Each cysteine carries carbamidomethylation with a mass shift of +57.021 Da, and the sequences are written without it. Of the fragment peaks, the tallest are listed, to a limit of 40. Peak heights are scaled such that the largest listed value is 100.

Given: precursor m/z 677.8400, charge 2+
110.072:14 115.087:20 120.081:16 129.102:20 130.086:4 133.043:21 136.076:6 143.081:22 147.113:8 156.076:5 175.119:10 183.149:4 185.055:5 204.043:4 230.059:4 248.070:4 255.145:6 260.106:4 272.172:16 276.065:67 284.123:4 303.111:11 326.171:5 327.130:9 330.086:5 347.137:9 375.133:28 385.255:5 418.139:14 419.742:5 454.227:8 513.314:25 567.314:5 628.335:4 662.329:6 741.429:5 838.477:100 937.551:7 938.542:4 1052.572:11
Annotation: {"175.119": "y1+ +R", "272.172": "y2+ +P", "385.255": "y3+ +L", "513.314": "y4+ +Q", "628.335": "y5+ +D", "741.429": "y6+ +L", "838.477": "y7+ +P", "419.742": "y7++", "937.551": "y8+ +V", "1052.572": "y9+ +D", "143.081": "b1+ +[+43.0058]-V", "303.111": "b2+ +C", "418.139": "b3+ +D", "255.145": "y2-NH3+", "115.087": "a1+", "248.070": "int. CD-CO", "276.065": "int. CD", "326.171": "int. PLD", "375.133": "int. CDV", "454.227": "int. PLDQ", "567.314": "int. PLDQL", "133.043": "Imm-C(cam)"}
Peptide: [+43.0058]-VCDVPLDQLPR
Probability: 0.99
Runners-up: nothing close
Molecular formula: C57H95N17O19S
Precursor error: -4.2 ppm
Intensity explained: 75%
Species: Homo sapiens
Order not shown by the fragments: none

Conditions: Origin (species): Homo sapiens. The sample: material: lung tissue; clinical group: adjacent non-tumor lung; method: label-free LC-MS/MS, Q Exactive, basic reversed-phase fractionation; fraction: bRPLC fraction 12. Digest: trypsin. The data were collected using HCD fragmentation.